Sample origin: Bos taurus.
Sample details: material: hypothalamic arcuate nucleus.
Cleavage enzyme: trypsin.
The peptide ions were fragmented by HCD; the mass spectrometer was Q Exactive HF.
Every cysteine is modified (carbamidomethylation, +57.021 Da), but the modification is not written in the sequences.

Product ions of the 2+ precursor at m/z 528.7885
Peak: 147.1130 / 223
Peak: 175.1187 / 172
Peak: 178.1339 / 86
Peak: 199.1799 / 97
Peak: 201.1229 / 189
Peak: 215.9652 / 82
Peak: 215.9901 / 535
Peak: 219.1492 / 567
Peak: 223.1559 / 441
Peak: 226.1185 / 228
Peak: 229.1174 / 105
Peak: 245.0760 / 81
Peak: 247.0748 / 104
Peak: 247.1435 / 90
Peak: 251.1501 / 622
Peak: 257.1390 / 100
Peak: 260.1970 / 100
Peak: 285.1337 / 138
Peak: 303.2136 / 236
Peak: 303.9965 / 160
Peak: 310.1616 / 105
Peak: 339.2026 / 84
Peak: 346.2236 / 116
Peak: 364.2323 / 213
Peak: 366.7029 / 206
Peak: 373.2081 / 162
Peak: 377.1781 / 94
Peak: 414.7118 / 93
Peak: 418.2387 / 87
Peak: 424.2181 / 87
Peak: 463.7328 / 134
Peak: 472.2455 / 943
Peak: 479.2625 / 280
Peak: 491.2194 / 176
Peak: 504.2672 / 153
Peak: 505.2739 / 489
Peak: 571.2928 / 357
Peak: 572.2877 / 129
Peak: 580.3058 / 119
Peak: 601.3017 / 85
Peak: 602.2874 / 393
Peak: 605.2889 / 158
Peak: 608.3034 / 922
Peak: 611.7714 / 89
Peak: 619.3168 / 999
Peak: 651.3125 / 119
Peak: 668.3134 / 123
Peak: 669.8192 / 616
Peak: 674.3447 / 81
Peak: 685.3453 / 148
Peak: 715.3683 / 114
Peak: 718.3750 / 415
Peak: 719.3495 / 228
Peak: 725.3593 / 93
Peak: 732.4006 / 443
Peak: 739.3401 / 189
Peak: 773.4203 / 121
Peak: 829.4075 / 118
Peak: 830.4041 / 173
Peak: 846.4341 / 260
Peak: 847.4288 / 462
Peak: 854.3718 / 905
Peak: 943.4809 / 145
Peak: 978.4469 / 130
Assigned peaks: 175.1187 (y1 +R) | 605.2889 (y5) | 718.3750 (y6 +L) | 846.4341 (y7 +Q) | 943.4809 (y8 +P) | 472.2455 (y8^2) | 339.2026 (b3 +IPQ) | 829.4075 (y7-NH3) | 414.7118 (y7-H2O^2) | 463.7328 (y8-NH3^2)
Suggested sequence: IPQLEDVSR - very strong, 99%
Calculated monoisotopic mass: 1055.5611 Da; Error: +1.3 ppm; Intensity explained: 16%; Bond coverage: 5 of 8; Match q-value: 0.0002; From protein: Tyrosine 3-monooxygenase (TH, P17289); Protein positions: 263-271; Taxon: Bos taurus; Precursor neutral mass: 1055.562 Da
Looks chimeric with: HLIDEMDLNSDRK/3 at m/z 529.26, with 147.1130 (y1) | 251.1501 (b2) | 303.2136 (y2) | 364.2323 (b3) | 418.2387 (y3) | 479.2625 (b4) | 505.2739 (y4) | 608.3034 (b5) | 619.3168 (y5) | 732.4006 (y6) | 739.3401 (b6) | 847.4288 (y7) | 854.3718 (b7)